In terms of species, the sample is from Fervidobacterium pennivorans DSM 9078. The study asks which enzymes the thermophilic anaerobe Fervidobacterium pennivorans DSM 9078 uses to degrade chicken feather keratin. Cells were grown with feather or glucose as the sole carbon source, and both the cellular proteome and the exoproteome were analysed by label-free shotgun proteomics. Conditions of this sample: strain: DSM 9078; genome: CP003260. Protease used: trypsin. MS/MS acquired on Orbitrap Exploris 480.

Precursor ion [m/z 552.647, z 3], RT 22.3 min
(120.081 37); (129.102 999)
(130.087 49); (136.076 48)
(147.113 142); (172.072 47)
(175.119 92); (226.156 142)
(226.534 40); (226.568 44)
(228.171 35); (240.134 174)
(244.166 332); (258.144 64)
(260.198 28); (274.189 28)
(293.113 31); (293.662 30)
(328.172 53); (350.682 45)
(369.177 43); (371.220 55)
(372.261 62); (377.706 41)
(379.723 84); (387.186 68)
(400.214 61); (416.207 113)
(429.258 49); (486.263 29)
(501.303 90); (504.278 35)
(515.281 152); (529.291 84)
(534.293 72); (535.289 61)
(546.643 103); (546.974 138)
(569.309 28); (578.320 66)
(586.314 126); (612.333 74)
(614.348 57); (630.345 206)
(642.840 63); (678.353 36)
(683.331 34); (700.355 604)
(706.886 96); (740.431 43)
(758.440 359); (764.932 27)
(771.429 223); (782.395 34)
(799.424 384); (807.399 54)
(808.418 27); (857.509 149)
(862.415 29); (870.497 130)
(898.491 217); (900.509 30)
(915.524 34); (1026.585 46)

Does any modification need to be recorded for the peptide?
No.

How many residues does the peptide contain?
The peptide is 14 residues long.

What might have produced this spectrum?
1) RMQLGNVVKEEKPK (0.99)

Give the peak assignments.
y(1) at 147.11; y(2) at 244.17; y(3) at 372.26; y(4) at 501.30; y(5) at 630.35; y(6) at 758.44; y(6)^2+ at 379.72; y(7) at 857.51; y(7)^2+ at 429.26; b(3) at 416.21; b(4) at 529.29; b(5) at 586.31; b(5)^2+ at 293.66; b(6) at 700.36; b(6)^2+ at 350.68; b(7) at 799.42; b(7)^2+ at 400.21; b(8) at 898.49; b(9) at 1026.59; b(10)^2+ at 578.32; b(11)^2+ at 642.84; b(12)^2+ at 706.89; y(1)-18 at 129.10; y(1)-17 at 130.09; y(2)-18 at 226.16; y(5)-18 at 612.33; y(6)-18 at 740.43; b(6)-17 at 683.33; b(7)-17 at 782.40; b(10)-18^2+ at 569.31; a(7) at 771.43; a(8) at 870.50; precursor-18^3+ at 546.64; precursor-17^3+ at 546.97; internal GN at 172.07; internal VK at 228.17; internal KE-18 at 240.13; internal KE at 258.14; internal KEE-18 at 369.18; internal KEE at 387.19; internal KEEK at 515.28

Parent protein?
Response regulator with CheY-like receiver domain and winged-helix DNA-binding domain (Ferpe_0080, H9U9P9), residues 123 to 136.

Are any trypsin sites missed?
Yes; the enzyme missed 2, after R1 and K9.

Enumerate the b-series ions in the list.
b3, b4, b5, b6, b7, b8, b9, b10, b11 and b12.

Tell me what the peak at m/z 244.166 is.
The signal at m/z 244.166 is annotated y(2): the last 2 residues (PK), charge 1+.